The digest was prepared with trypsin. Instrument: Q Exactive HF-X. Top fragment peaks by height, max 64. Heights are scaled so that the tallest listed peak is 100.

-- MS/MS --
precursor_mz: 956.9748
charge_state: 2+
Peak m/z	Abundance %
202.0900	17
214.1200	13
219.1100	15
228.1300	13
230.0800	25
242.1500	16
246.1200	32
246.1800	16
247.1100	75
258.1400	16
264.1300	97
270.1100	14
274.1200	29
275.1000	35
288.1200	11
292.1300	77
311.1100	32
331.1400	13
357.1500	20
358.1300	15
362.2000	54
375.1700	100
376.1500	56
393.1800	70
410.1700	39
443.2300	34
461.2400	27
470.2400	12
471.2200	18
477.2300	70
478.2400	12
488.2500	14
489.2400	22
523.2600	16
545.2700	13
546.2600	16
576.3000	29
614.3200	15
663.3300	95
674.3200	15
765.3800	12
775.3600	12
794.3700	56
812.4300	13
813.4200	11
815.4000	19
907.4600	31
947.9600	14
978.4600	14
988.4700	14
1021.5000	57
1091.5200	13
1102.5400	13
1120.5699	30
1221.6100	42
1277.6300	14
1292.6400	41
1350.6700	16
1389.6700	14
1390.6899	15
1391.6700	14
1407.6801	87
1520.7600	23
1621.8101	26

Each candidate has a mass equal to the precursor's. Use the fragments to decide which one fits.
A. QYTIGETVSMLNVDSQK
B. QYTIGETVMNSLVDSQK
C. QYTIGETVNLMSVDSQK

QYTIGETVNLMSVDSQK, candidate C. Matches (b and y ions) = 12 for A, 12 for B and 15 for C.

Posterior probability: 99%
Explained peaks:
- y3, 362.20
- y4, 477.23
- y5, 576.30
- y6, 663.33
- y7, 794.37
- y8, 907.46
- y9, 1021.50
- y10, 1120.57
- y11, 1221.61
- y12, 1350.67
- y13, 1407.68
- y14, 1520.76
- y15, 1621.81
- b2, 292.13
- b3, 393.18
- y13-H2O, 1389.67
- b2-H2O, 274.12
- b2-NH3, 275.10
- b3-H2O, 375.17
- b3-NH3, 376.15
- b4-H2O, 488.25
- b4-NH3, 489.24
- b5-H2O, 545.27
- b5-NH3, 546.26
- b6-H2O, 674.32
- b7-H2O, 775.36
- b9-H2O, 988.47
- b10-NH3, 1102.54
- a2, 264.13
- precursor-H2O++, 947.96
- VN internal, 214.12
- GET-H2O internal, 270.11
- GET internal, 288.12